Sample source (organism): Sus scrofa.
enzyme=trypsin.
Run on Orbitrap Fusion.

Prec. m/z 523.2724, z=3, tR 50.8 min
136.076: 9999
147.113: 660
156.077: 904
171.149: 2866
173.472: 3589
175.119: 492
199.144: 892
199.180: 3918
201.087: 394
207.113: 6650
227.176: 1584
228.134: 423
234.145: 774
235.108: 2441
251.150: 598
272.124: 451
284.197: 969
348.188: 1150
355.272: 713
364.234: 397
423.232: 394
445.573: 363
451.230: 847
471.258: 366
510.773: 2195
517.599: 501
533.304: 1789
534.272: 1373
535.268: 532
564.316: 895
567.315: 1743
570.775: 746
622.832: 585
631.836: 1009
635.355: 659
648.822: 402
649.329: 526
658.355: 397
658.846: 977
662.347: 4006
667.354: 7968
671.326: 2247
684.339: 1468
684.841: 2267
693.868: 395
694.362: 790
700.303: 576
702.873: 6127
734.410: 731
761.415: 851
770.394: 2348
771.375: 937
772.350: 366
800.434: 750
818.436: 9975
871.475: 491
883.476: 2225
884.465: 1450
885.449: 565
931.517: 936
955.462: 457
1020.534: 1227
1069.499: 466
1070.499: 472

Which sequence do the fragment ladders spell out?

The precursor ion (m/z 523.2724, charge 3+) has a neutral mass of 1566.795 Da.

y series, reading in from the C-terminus, initial value water plus a proton (19.018):
y1 147.113: +128.095 = K
y2 234.145: +87.032 = S
y3 348.188: +114.043 = N
y4 534.272: +186.084 = W
y5 671.326: +137.054 = H
y6 770.394: +99.068 = V
y7 883.476: +113.082 = L/I
y8 1020.534: +137.058 = H
End of the y ladder to MH+: 547.27 = a stretch of undetermined residues

Partial sequence: <gap 547.27>HLVHWNSK. Read L as L or I.

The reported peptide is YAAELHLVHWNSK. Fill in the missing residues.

547.27: YAAEL, 547.264 by calculation
Calculated mass 1566.794 Da; observed 1566.795 Da.

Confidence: near certain
Explained peaks: 136.076 is imm Y; 147.113 is y(1); 201.087 is internal AE; 207.113 is a(2); 234.145 is y(2); 235.108 is b(2); 251.150 is internal LH; 272.124 is internal AAE; 348.188 is y(3); 364.234 is internal LHL; 451.230 is internal AELH; 510.773 is y(8)++; 517.599 is prec-NH3+++; 534.272 is y(4); 567.315 is y(9)++; 622.832 is y(10)-H2O++; 631.836 is y(10)++; 658.355 is y(11)-H2O++; 658.846 is y(11)-NH3++; 667.354 is y(11)++; 671.326 is y(5); 693.868 is y(12)-H2O++; 694.362 is y(12)-NH3++; 702.873 is y(12)++; 770.394 is y(6); 883.476 is y(7); 1020.534 is y(8)